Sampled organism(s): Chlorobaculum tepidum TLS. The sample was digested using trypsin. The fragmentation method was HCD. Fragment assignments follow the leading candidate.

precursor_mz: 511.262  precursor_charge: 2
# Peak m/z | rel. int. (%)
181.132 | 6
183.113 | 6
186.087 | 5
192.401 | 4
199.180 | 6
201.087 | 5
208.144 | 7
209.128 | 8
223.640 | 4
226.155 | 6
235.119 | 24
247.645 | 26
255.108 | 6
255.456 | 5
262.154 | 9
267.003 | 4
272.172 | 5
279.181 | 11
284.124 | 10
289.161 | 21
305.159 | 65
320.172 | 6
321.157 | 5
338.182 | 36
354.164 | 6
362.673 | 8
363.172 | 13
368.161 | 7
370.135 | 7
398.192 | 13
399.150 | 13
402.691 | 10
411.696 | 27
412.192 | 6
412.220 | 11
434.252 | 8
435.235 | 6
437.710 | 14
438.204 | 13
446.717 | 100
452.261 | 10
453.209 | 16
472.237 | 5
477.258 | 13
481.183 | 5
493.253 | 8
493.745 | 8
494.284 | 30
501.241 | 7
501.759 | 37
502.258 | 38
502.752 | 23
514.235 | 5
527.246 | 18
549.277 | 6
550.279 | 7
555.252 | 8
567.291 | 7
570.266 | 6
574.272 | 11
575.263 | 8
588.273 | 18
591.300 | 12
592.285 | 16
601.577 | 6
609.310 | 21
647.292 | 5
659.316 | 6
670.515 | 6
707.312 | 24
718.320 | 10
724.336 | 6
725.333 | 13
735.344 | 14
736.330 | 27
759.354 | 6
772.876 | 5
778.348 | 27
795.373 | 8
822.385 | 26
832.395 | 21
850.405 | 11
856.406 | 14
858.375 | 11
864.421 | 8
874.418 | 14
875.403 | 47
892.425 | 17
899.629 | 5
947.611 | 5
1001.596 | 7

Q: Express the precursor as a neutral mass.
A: Computed: 1020.509 Da. Method: (m/z − 1.00728) × 2.

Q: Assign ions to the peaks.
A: [(289.161, "y2 +NR"), (501.241, "y4 +PD"), (588.273, "y5 +S"), (725.333, "y6 +H"), (363.172, "y6++"), (822.385, "y7 +P"), (411.696, "y7++"), (434.252, "b4"), (570.266, "y5-H2O"), (354.164, "y6-H2O++"), (402.691, "y7-H2O++"), (183.113, "b2-NH3"), (279.181, "b3-H2O"), (502.258, "prec-H2O++"), (502.752, "prec-NH3++")]

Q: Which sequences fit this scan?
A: AKPHSPDNR - confident